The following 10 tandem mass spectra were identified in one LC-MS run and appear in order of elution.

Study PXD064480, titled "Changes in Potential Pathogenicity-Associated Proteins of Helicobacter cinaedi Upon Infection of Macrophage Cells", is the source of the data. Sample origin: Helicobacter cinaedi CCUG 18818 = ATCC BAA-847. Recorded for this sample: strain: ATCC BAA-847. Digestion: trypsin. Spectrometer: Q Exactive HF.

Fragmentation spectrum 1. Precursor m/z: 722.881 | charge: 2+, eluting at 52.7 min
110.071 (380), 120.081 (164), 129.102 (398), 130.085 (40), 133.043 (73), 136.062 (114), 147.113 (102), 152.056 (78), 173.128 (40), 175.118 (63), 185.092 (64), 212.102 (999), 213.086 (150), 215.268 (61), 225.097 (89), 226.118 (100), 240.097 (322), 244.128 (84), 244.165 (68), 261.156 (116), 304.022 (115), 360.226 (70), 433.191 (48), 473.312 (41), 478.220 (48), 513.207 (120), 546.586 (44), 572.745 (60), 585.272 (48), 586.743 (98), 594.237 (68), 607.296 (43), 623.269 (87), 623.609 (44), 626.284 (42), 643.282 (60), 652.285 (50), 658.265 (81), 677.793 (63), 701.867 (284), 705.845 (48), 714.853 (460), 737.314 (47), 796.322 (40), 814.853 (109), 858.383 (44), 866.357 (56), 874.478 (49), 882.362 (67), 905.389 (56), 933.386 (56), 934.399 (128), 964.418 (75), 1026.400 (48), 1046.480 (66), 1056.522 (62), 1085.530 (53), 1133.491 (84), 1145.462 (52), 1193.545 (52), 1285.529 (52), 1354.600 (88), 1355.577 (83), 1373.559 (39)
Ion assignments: y1 +K 147.113, y2 +N 261.156, y3 +V 360.226, y4 +L 473.312, y7 +WQS 874.478, b9 1085.530, y1-H2O 129.102, y1-NH3 130.085, y2-NH3 244.128, b8-NH3 2+ 478.220
Assignment: KEQNAWQSLVNK
How sure: 90%
Intensity explained: 14%; Backbone bonds with an ion: 5 of 11

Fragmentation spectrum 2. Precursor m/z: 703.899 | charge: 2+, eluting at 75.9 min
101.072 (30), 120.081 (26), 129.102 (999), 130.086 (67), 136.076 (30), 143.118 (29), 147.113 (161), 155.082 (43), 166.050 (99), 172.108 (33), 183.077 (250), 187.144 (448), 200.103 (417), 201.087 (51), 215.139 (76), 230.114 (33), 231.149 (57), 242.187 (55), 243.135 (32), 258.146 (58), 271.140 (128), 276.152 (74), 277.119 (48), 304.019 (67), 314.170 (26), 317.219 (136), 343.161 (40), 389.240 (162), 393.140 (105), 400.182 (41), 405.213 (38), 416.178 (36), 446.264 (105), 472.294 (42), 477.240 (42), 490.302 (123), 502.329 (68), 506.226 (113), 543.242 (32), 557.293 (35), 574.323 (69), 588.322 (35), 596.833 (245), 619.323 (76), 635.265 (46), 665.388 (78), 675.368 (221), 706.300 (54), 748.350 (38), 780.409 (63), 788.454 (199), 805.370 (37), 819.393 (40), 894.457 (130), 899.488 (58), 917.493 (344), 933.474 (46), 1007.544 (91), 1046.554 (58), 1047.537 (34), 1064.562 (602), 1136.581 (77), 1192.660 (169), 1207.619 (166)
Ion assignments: y1 +K 147.113, y3 +GI 317.219, y4 +E 446.264, y5 +Q 574.323, y6 +T 675.368, y7 +I 788.454, y8 +E 917.493, y9 +F 1064.562, y10 +K 1192.660, y10 2+ 596.833, b2 +TL 215.139, b4 +KF 490.302, y1-H2O 129.102, y1-NH3 130.086, y2-H2O 242.187, y5-NH3 557.293, y8-H2O 899.488, y9-H2O 1046.554, y9-NH3 1047.537, y10-NH3 2+ 588.322, b4-H2O 472.294, a2 187.144, int(TQ) 230.114, int(EI) 243.135, int(FE) 277.119, int(KFE) 405.213, int(TQEG) 416.178, Imm-Q 101.072, Imm-F 120.081
Assignment: TLKFEITQEGIK
How sure: 99%
Intensity explained: 61%; Backbone bonds with an ion: 9 of 11
Probably mixed in: AQAEINDYIIEK, charge 2, m/z 703.86; its peaks: b2 200.103, b3 271.140, y3 389.240, b4 400.182, y5 665.388, y6 780.409, y7 894.457, y8 1007.544, y9 1136.581, y10 1207.619

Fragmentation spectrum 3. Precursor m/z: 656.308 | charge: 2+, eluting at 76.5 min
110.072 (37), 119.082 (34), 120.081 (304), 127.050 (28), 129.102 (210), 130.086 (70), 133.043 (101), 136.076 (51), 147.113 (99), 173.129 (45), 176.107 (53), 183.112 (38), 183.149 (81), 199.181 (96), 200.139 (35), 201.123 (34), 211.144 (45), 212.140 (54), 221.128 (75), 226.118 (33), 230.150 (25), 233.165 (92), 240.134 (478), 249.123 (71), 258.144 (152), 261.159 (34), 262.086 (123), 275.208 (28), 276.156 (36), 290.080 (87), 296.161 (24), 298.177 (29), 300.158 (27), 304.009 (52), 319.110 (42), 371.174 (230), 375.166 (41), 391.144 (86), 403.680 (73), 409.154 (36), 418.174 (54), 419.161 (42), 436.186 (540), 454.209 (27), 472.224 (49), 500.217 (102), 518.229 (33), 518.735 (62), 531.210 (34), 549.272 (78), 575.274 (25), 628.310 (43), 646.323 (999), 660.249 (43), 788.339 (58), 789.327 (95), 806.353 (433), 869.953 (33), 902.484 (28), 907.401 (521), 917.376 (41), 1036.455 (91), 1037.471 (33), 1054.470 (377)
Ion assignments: y1 +K 147.113, y2 +E 276.156, y3 +C(+57.02) 436.186, y4 +I 549.272, y5 +P 646.323, y6 +C(+57.02) 806.353, y6 2+ 403.680, y7 +T 907.401, y7 2+ 454.209, y8 +F 1054.470, b3 +GSI 258.144, b9 1036.455, y1-H2O 129.102, y1-NH3 130.086, y3-H2O 418.174, y3-NH3 419.161, y5-H2O 628.310, y6-H2O 788.339, y6-NH3 789.327, y8-H2O 2+ 518.735, y9-H2O 2+ 575.274, b2-H2O 127.050, b3-H2O 240.134, a3 230.150, int(SI-CO) 173.129, int(SI-H2O) 183.112, int(PI-CO) 183.149, int(SI) 201.123, int(PI) 211.144, int(FT-CO) 221.128, int(IF-CO) 233.165, int(FT) 249.123, int(IF) 261.159, int(TC(+57.02)) 262.086, int(C(+57.02)E) 290.080, int(C(+57.02)PI) 371.174, int(FTC(+57.02)-H2O) 391.144, int(FTC(+57.02)) 409.154, int(TC(+57.02)PI) 472.224, int(PIC(+57.02)E) 500.217, int(C(+57.02)PIC(+57.02)) 531.210, Imm-F 120.081, Imm-C(cam) 133.043
Assignment: GSIFTC(+57.02)PIC(+57.02)EK
How sure: 99%
Intensity explained: 88%; Backbone bonds with an ion: 8 of 10

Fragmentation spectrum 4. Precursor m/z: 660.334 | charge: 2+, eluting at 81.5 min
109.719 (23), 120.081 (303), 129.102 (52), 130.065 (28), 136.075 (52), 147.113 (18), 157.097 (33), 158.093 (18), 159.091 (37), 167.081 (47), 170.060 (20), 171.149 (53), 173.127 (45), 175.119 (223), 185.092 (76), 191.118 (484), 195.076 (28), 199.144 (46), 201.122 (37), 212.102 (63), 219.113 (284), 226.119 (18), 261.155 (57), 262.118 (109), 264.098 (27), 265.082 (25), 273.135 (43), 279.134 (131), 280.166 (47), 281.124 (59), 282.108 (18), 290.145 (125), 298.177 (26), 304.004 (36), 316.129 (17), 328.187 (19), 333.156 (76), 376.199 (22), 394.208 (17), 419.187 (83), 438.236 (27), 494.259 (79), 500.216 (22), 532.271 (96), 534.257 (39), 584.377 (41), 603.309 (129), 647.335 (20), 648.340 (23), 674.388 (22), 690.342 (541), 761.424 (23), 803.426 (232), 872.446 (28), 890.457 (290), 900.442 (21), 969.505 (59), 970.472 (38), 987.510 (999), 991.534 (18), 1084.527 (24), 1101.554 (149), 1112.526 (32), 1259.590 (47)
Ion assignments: y1 +R 175.119, y2 +D 290.145, y3 +E 419.187, y4 +I 532.271, y5 +A 603.309, y6 +S 690.342, y7 +I 803.426, y8 +S 890.457, y9 +P 987.510, y9 2+ 494.259, y10 +N 1101.554, b2 +AF 219.113, b3 +N 333.156, y1-NH3 158.093, y8-H2O 872.446, y9-H2O 969.505, y10-NH3 1084.527, b3-NH3 316.129, b5-NH3 500.216, a2 191.118, int(PS-CO) 157.097, int(PS-H2O) 167.081, int(SI-CO) 173.127, int(PS) 185.092, int(SI) 201.122, int(NP) 212.102, int(FN) 262.118, int(PSI-H2O) 280.166, int(PSI) 298.177, Imm-F 120.081
Assignment: AFNPSISAIEDR
How sure: 99%
Intensity explained: 80%; Backbone bonds with an ion: 10 of 11

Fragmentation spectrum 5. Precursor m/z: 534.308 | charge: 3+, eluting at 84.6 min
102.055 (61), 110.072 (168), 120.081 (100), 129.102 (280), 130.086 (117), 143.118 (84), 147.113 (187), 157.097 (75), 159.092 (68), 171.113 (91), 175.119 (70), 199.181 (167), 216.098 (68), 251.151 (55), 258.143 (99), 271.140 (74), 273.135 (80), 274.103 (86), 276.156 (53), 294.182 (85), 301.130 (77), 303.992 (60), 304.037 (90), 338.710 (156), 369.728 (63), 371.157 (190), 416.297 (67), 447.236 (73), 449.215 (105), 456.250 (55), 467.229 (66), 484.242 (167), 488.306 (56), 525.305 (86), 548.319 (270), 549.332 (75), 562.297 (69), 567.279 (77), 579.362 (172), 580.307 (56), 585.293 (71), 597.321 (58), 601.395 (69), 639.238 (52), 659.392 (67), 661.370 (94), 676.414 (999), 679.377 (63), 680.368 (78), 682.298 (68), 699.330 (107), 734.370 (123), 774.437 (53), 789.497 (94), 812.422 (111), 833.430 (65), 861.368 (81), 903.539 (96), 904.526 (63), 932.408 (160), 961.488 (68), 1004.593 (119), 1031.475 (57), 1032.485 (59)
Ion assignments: y1 +K 147.113, y3 +LR 416.297, y4 +Y 579.362, y5 +P 676.414, y5 2+ 338.710, y6 +L 789.497, y7 +N 903.539, y8 +T 1004.593, b5 484.242, b6 +I 597.321, b8 +TN 812.422, y1-H2O 129.102, y1-NH3 130.086, y5-NH3 659.392, b7-H2O 680.368, int(SGE) 274.103, int(PSGE) 371.157, Imm-E 102.055
Assignment: IPSGEITNLPYLRK
How sure: 99%
Intensity explained: 45%; Backbone bonds with an ion: 8 of 13
Probably mixed in: IIGISSAGAVGMVHYK, charge 3, m/z 534.96; its peaks: y3 447.236, y6 734.370, y7 833.430, y9 961.488

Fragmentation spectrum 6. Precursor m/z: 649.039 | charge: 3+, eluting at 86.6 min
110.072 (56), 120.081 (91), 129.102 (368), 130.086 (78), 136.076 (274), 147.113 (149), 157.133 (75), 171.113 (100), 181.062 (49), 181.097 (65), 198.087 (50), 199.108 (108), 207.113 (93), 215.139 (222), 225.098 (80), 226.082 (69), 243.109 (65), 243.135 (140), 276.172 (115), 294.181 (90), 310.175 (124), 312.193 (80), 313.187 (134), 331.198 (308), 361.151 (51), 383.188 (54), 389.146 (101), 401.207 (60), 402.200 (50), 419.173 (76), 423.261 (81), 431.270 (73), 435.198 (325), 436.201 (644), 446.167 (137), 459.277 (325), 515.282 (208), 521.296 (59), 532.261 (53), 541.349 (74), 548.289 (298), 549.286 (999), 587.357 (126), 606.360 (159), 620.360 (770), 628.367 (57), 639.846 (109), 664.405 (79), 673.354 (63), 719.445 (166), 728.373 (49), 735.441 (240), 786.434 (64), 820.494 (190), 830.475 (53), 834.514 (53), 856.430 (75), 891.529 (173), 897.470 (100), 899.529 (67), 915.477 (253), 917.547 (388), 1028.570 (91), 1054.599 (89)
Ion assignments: y1 +K 147.113, y3 +PS 331.198, y5 +FK 606.360, y6 +L 719.445, y7 +T 820.494, y8 +P 917.547, y8 2+ 459.277, b2 +LE 243.135, b4 +SA 401.207, b9 915.477, b10 +L 1028.570, y1-H2O 129.102, y1-NH3 130.086, y3-H2O 313.187, y8-H2O 899.529, b4-H2O 383.188, b9-H2O 897.470, a2 215.139, int(LPT-H2O) 294.181, int(LPT) 312.193, int(KDSA) 402.200, int(PTLFK) 587.357, Imm-F 120.081
Assignment: LESALKDSALPTLFKPSK
How sure: 99%
Intensity explained: 37%; Backbone bonds with an ion: 9 of 17

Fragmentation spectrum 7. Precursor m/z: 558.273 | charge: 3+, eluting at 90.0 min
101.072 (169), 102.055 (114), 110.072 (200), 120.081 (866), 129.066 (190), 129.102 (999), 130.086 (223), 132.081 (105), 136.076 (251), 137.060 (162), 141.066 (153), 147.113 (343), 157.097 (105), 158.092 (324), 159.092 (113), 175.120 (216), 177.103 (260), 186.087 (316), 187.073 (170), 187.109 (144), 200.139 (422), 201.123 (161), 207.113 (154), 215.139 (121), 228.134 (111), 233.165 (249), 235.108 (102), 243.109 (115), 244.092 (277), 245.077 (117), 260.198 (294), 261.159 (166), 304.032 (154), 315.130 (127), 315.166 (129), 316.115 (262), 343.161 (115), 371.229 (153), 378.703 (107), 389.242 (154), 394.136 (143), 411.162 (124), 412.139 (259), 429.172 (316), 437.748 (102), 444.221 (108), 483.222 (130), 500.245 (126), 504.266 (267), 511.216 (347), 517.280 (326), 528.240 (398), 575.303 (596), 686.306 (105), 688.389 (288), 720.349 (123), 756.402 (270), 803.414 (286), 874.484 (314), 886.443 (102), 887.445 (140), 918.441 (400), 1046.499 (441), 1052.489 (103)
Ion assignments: y1 +K 147.113, y2 +I 260.198, y3 +E 389.242, y4 +D 504.266, y5 +A 575.303, y6 +L 688.389, y7 +D 803.414, y8 +D 918.441, y10 +GA 1046.499, b2 +NA 186.087, b3 +G 243.109, b5 +AD 429.172, b6 +V 528.240, y1-H2O 129.102, y1-NH3 130.086, y3-H2O 371.229, b5-H2O 411.162, b6-NH3 511.216, a2 158.092, a6 500.245, int(VGA) 228.134, int(GAD) 244.092, int(AGAD) 315.130, int(ADE) 316.115, int(GADV) 343.161, Imm-E 102.055
Assignment: NAGADVVGADDLADEIK
How sure: 99%
Intensity explained: 51%; Backbone bonds with an ion: 13 of 16

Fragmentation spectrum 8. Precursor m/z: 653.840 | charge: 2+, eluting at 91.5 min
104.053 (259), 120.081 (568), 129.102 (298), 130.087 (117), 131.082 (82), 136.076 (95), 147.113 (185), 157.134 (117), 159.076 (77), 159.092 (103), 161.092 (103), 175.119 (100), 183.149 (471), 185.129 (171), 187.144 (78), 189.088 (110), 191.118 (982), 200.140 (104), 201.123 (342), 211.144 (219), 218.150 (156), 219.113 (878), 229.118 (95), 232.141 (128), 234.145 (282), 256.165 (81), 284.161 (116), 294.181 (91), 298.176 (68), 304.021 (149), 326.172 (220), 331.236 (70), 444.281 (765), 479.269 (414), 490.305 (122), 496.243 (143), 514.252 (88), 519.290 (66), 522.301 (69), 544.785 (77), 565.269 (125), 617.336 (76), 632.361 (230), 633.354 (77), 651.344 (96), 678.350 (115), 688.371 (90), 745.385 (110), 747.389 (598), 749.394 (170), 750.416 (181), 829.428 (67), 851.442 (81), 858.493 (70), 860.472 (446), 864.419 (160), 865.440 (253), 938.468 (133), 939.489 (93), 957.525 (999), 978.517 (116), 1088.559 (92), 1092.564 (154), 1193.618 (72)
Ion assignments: y1 +K 147.113, y2 +S 234.145, y4 +PI 444.281, y6 +ST 632.361, y7 +D 747.389, y8 +L 860.472, y9 +P 957.525, y9 2+ 479.269, y10 +M 1088.559, y10 2+ 544.785, b2 +AF 219.113, y1-H2O 129.102, y1-NH3 130.087, a2 191.118, int(ST-CO) 161.092, int(PL-CO) 183.149, int(ST) 189.088, int(IS) 201.123, int(PL) 211.144, int(LD) 229.118, int(PIS) 298.176, int(PLD) 326.172, int(PLDST) 514.252, Imm-M 104.053, Imm-F 120.081
Assignment: AFMPLDSTPISK
How sure: 99%
Intensity explained: 67%; Backbone bonds with an ion: 8 of 11
Probably mixed in: ITNLDVEYALR, charge 2, m/z 653.85; its peaks: y1 175.119, y4 522.301, y5 651.344, y6 750.416, y7 865.440, y9 1092.564, y10 1193.618

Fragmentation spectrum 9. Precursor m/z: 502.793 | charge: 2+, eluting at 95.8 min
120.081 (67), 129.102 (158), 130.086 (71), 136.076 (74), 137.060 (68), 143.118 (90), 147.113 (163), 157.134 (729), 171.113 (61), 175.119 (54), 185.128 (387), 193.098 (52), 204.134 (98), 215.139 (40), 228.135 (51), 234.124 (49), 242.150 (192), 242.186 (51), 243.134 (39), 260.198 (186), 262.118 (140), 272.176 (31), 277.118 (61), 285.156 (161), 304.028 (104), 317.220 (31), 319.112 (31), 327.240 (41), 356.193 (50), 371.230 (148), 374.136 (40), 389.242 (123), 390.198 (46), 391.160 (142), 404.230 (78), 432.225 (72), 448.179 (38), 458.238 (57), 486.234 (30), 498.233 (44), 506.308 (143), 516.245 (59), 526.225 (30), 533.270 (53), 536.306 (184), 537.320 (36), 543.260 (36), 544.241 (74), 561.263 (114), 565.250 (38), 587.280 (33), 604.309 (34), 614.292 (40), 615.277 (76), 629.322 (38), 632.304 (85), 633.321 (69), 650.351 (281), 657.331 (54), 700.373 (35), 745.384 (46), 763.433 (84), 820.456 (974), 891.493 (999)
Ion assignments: y1 +K 147.113, y2 +L 260.198, y3 +E 389.242, y4 +F 536.306, y5 +N 650.351, y6 +L 763.433, y7 +G 820.456, y8 +A 891.493, b2 +IA 185.128, b3 +G 242.150, b7 745.384, y1-H2O 129.102, y1-NH3 130.086, y2-H2O 242.186, y3-H2O 371.230, y5-NH3 633.321, a2 157.134, int(GL-CO) 143.118, int(GL) 171.113, int(EL-CO) 215.139, int(LN) 228.135, int(NF-CO) 234.124, int(EL) 243.134, int(NF) 262.118, int(FE) 277.118, int(GLN) 285.156, int(AGLN) 356.193, int(NFE) 391.160, int(GLNF) 432.225, Imm-F 120.081
Assignment: IAGLNFELK
How sure: 99%
Intensity explained: 76%; Backbone bonds with an ion: 8 of 8

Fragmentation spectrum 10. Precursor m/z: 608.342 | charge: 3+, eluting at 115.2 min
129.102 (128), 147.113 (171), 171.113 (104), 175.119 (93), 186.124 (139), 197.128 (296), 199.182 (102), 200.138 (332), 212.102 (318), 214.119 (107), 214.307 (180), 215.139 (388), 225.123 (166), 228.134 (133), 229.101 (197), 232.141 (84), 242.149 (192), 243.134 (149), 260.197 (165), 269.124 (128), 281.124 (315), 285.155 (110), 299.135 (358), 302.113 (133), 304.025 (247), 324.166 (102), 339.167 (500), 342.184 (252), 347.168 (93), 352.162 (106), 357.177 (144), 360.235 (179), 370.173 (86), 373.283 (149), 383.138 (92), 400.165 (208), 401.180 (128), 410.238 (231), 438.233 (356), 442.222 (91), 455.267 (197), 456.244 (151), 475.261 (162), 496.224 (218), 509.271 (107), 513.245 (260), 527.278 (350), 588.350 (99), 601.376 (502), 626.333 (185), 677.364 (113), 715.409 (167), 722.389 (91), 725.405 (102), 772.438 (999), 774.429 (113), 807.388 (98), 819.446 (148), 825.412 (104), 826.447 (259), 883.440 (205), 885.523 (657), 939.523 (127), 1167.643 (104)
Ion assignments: y1 +K 147.113, y2 +L 260.197, y3 +I 373.283, y5 +PM 601.376, y6 +N 715.409, y7 +G 772.438, y8 +I 885.523, b2 +EL 243.134, b3 +N 357.177, b4 +V 456.244, b5 +A 527.278, b8 +PNS 825.412, y1-H2O 129.102, y14-NH3 2+ 725.405, b2-H2O 225.123, b3-H2O 339.167, b4-H2O 438.233, b5-H2O 509.271, a2 215.139, int(VA) 171.113, int(NV-CO) 186.124, int(LN-CO) 200.138, int(PN) 212.102, int(NV) 214.119, int(LN) 228.134, int(PM) 229.101, int(GNP) 269.124, int(PNS-H2O) 281.124, int(NVA) 285.155, int(PNS) 299.135, int(PMI) 342.184, int(APNS) 370.173, int(GNPM) 400.165, int(PMIL) 455.267
Assignment: ELNVAPNSLIGNPMILK
How sure: 99%
Intensity explained: 65%; Backbone bonds with an ion: 12 of 16